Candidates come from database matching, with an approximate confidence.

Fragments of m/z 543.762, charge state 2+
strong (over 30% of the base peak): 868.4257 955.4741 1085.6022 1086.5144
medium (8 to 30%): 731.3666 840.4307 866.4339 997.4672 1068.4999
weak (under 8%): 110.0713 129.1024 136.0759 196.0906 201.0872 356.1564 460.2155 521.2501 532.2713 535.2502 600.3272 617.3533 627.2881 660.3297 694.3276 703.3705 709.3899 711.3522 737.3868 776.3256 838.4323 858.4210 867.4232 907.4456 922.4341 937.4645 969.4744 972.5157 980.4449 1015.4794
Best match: MPFRQAHEA 99%
Modified residues: none
Explained intensity: 72%
Backbone bonds with an ion: 8 of 8
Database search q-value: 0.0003
Species: Homo sapiens
Observed mass: 1085.509 Da
Residues the ladder does not order: none
Peak labels: 110.0713: imm H, 201.0872: y2-18, 356.1564: y3, 532.2713: b4, 535.2502: precursor-17^2+, 600.3272: int. PFRQA, 660.3297: b5, 694.3276: y6-17, 703.3705: a6, 711.3522: y6, 731.3666: b6, 737.3868: int. PFRQAH, 840.4307: a7, 858.4210: y7, 868.4257: b7, 937.4645: y8-18, 955.4741: y8, 969.4744: a8, 980.4449: b8-17, 997.4672: b8, 1086.5144: precursor

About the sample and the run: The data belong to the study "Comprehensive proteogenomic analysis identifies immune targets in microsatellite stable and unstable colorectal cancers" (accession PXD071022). Species sampled: Homo sapiens. These peptides were analyzed without prior protease digestion. Instrument: Orbitrap Ascend.